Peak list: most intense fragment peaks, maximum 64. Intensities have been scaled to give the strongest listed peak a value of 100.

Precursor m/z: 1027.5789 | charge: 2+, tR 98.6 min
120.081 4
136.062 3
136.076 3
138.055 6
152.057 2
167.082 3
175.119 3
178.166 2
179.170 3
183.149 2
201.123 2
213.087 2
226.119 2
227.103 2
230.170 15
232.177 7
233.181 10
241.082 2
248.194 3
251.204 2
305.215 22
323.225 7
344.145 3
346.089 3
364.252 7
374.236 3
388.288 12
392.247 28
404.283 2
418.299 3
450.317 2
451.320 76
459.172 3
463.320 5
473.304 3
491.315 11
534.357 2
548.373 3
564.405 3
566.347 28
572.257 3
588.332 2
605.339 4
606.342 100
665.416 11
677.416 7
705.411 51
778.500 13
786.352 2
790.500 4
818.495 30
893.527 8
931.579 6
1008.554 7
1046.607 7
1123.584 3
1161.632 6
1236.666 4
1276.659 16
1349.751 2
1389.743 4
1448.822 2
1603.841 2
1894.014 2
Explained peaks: 451.320 (y1), 566.347 (y2), 665.416 (y3), 778.500 (y4), 893.527 (y5), 1008.554 (y6), 1123.584 (y7), 1236.666 (y8), 1349.751 (y9), 1448.822 (y10), 392.247 (b1), 491.315 (b2), 606.342 (b3), 705.411 (b4), 818.495 (b5), 931.579 (b6), 1046.607 (b7), 1161.632 (b8), 1276.659 (b9), 1389.743 (b10), 1603.841 (b12), 473.304 (b2-H2O), 588.332 (b3-H2O), 364.252 (a1), 463.320 (a2), 677.416 (a4), 790.500 (a5), 344.145 (LDD internal), 346.089 (DDD internal), 459.172 (LDDD internal), 305.215 (tag ion)
Likeliest peptide: [TMTpro]-SVDVILDDDLVDK[TMTpro]
Reliability: 99%
Next best: none
Molecular formula: C78[13C]14H154N16[15N]4O31 | Calculated mass: 2053.1440 Da | Backbone bonds with an ion: 12 of 12 | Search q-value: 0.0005 | Protein: DNA replication licensing factor MCM3 (Mcm3, P25206) | Taxon: Mus musculus | Observed mass: 2053.143 Da

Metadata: The material is from Mus musculus. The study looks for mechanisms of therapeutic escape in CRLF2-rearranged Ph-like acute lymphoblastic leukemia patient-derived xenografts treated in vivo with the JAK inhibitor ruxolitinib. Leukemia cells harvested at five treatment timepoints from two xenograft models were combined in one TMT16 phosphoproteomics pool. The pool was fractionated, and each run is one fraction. Sample conditions: run type: fraction series; material: leukemia cells from xenograft; health: CRLF2-rearranged Ph-like B-cell acute lymphoblastic leukemia; treatment: ruxolitinib in vivo; extract: TiO2 phosphopeptide enrichment; mixed channels: ruxolitinib 0, 3, 7, 28, 56 days in two xenograft models; fraction: 15. Proteolysis: trypsin. The measurements used Q Exactive HF as the mass spectrometer and HCD for fragmentation.